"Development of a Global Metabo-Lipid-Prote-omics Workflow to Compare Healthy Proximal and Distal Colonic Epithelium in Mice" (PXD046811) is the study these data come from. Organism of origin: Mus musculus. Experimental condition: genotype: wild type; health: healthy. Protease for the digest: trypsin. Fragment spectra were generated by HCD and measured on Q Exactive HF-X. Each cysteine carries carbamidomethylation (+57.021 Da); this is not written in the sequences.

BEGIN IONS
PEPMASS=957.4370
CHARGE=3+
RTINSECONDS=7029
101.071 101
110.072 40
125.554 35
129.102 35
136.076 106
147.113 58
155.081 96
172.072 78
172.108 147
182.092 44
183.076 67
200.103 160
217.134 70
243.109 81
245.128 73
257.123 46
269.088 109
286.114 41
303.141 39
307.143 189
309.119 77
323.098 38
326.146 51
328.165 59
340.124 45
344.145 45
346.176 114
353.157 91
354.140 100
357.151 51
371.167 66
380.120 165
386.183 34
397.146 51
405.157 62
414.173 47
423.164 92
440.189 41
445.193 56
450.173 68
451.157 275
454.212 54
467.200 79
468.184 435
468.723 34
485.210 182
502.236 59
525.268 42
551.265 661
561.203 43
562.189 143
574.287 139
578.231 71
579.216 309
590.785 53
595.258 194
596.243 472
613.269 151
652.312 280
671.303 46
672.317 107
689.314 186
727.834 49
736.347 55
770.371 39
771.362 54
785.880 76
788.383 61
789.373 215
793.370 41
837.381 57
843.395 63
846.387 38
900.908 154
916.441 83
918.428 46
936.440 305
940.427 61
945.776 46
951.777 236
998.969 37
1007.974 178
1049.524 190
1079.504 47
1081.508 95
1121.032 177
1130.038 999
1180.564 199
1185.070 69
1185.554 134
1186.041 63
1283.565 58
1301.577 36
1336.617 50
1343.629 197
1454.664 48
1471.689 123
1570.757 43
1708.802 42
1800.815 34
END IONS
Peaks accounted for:
- 101.071: Q immonium
- 110.072: H immonium
- 129.102: y1-H2O
- 136.076: Y immonium
- 147.113: y1
- 155.081: a2
- 172.072: internal GN
- 183.076: b2
- 217.134: internal PF-CO
- 243.109: internal NQ
- 245.128: internal PF
- 286.114: internal GNN
- 307.143: y2
- 326.146: a4
- 328.165: internal TPF-H2O
- 344.145: internal LDD
- 346.176: internal TPF
- 354.140: b4
- 357.151: internal NNQ
- 386.183: y6-H2O(2+)
- 405.157: internal PFC
- 414.173: internal GNNQ
- 440.189: a5
- 445.193: internal TLDD
- 450.173: b5-H2O
- 451.157: b5-NH3
- 454.212: y3
- 468.184: b5
- 468.723: y7(2+)
- 525.268: y8(2+)
- 551.265: y4
- 578.231: b6-H2O
- 579.216: b6-NH3
- 590.785: y9(2+)
- 596.243: b6
- 652.312: y5
- 672.317: y10(2+)
- 727.834: y11-NH3(2+)
- 736.347: y11(2+)
- 771.362: y6-H2O
- 785.880: y12(2+)
- 789.373: y6
- 843.395: y13(2+)
- 900.908: y14(2+)
- 918.428: y7-H2O
- 936.440: y7
- 998.969: y16-H2O(2+)
- 1007.974: y16(2+)
- 1049.524: y8
- 1081.508: y17(2+)
- 1180.564: y9
- 1343.629: y10
- 1454.664: y11-NH3
- 1471.689: y11
- 1570.757: y12
- 1800.815: y14
Putative peptide: [Gln->pyro-Glu]-QAGNNQP[Oxidation]FTLDDVQYMIFHTPFCK (prob. 0.99)
PTMs: cyclisation to pyroglutamate on the N-terminus and oxidation on P7
Molecular formula: C129H184N32O39S2
Calculated monoisotopic mass: 2869.2840 Da
Mass error: +1.8 ppm
Explained intensity: 59%
Bonds covered: 20 of 23
Observed mass: 2869.289 Da
Residues the ladder does not order: Q1-A2, G3-N4, T9-L10